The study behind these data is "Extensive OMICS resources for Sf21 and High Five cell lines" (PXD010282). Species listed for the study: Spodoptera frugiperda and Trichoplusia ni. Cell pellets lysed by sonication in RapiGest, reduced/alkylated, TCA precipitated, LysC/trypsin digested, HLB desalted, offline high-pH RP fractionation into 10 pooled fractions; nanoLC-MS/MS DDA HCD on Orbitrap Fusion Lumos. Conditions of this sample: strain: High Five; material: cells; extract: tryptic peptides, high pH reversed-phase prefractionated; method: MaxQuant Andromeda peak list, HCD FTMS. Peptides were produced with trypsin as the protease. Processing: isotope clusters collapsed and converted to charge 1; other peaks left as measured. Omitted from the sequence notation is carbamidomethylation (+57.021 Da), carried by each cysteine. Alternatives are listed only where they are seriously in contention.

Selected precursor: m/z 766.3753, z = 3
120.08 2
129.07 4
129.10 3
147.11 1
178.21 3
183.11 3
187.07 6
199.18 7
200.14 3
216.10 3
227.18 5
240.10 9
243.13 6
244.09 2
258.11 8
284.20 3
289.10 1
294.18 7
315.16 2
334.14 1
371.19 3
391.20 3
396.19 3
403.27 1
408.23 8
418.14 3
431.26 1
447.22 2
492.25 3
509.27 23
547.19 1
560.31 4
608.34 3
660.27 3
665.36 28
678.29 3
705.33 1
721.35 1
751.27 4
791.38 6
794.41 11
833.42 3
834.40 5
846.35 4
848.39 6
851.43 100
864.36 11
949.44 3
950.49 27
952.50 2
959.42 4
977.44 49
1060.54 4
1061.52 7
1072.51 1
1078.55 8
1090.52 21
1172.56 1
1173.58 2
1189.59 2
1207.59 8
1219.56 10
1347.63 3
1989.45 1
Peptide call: ILGFECAGEIEQVGEGVTNFK (high, 99%)
Modifications: only the fixed ones; Formula: C101H157N25O34S; Monoisotopic mass: 2296.1045 Da; Mass error: -0.2 ppm; Bonds covered: 18 of 20; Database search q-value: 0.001; Measured neutral mass: 2296.104 Da
Labelled peaks:
ion	m/z
immonium F	120.08
int AG	129.07
y1-H2O+	129.10
y1+	147.11
int GE	187.07
a2+	199.18
int TN	216.10
b2+	227.18
int EQ-H2O	240.10
int EI	243.13
int GEG	244.09
int EQ	258.11
b3+	284.20
int CAG	289.10
y2+	294.18
int VTN	315.16
int GFE	334.14
int IEQ	371.19
y3-NH3+	391.20
a4+	403.27
y3+	408.23
int ECAG	418.14
b4+	431.26
int LGFE	447.22
y4-NH3+	492.25
y4+	509.27
b5+	560.31
y5+	608.34
y6+	665.36
b7+	791.38
y7+	794.41
y8-H2O+	833.42
y8-NH3+	834.40
b8+	848.39
y8+	851.43
a9+	949.44
y9+	950.49
b9-H2O+	959.42
b9+	977.44
y10-H2O+	1060.54
y10-NH3+	1061.52
b10-H2O+	1072.51
y10+	1078.55
b10+	1090.52
y11-H2O+	1189.59
y11+	1207.59
b11+	1219.56
b12+	1347.63